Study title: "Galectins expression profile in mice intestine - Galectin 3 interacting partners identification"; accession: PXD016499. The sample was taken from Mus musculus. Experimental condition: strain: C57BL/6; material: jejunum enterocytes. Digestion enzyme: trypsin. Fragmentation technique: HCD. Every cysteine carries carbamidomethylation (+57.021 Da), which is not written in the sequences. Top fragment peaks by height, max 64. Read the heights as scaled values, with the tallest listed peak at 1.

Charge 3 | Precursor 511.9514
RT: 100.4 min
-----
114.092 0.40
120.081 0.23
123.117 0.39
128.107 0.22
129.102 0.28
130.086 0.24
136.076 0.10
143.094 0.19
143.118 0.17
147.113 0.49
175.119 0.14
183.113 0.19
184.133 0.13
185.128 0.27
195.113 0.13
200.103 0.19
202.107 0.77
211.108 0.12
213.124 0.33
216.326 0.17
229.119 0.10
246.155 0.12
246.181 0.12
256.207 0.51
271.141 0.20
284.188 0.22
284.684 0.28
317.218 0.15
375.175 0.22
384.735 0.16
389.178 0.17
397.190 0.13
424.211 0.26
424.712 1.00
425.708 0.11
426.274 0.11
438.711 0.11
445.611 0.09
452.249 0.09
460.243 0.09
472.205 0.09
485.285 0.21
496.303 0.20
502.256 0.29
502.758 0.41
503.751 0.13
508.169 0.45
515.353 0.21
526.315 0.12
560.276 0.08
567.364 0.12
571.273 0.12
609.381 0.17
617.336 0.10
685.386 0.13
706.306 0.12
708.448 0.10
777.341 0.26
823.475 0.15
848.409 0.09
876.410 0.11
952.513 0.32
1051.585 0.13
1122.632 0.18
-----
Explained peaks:
114.09	a1
213.12	b2
952.51	y8
185.13	a2
496.30	y4
1122.63	y10
609.38	y5
823.48	y7
175.12	y1
1051.59	y9
195.11	b2-H2O
246.16	y2
617.34	y11-NH3++
708.45	y6
Match: (+42.01)-VAAQAVEDVLHIAR
Confidence in the match: 80%